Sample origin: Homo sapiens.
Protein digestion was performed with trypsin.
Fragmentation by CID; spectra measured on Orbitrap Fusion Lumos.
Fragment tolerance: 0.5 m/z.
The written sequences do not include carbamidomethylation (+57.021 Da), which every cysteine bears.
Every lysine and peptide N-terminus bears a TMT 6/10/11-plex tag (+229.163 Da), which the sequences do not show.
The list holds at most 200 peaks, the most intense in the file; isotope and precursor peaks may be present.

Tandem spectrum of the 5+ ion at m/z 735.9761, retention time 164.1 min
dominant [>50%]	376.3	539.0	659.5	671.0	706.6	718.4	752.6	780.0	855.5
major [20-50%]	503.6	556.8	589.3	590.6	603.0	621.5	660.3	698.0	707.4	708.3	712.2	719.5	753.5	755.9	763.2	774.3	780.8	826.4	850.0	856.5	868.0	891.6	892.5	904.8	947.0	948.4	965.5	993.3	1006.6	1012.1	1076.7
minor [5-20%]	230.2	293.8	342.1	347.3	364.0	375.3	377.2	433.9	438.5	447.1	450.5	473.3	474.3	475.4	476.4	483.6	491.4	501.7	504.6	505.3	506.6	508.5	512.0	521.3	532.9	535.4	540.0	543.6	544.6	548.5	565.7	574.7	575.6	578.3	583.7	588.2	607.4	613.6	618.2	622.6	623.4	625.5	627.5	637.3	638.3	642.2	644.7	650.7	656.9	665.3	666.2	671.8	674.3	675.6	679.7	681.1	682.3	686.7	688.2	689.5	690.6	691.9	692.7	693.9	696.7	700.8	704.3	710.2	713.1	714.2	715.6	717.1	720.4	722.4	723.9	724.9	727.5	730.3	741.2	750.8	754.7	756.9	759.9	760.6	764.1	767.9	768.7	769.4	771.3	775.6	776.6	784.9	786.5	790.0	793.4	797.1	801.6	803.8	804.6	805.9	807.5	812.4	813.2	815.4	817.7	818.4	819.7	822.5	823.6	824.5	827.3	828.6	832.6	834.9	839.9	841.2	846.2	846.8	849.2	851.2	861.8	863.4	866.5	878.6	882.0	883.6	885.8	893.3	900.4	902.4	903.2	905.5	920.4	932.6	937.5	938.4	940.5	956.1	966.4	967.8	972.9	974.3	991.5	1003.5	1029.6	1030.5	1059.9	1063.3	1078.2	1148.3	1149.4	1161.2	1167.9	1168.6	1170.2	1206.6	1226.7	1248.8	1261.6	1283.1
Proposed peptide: SEMESVLAQLDNYGQQELADLFVNYNVK (confident, 99%)
Modified residues: only the fixed ones; Formula: C157[13C]8H257N37[15N]2O53S; Calculated monoisotopic mass: 3674.8544 Da; Mass error: -2.8 ppm; Backbone bonds with an ion: 9 of 27; From protein: Glycine--tRNA ligase (GARS1, P41250)
Assigned peaks:
* 376.3 = y1
* 377.2 = y1 iso1
* 475.4 = y2
* 589.3 = y3
* 671.0 = y9++
* 706.6 = y10++ or b4
* 752.6 = y4
* 753.5 = y4 iso1
* 793.4 = b5
* 866.5 = y5
* 891.6 = y13++
* 1012.1 = b16++
* 1076.7 = b17++ or b8
* 1168.6 = b19++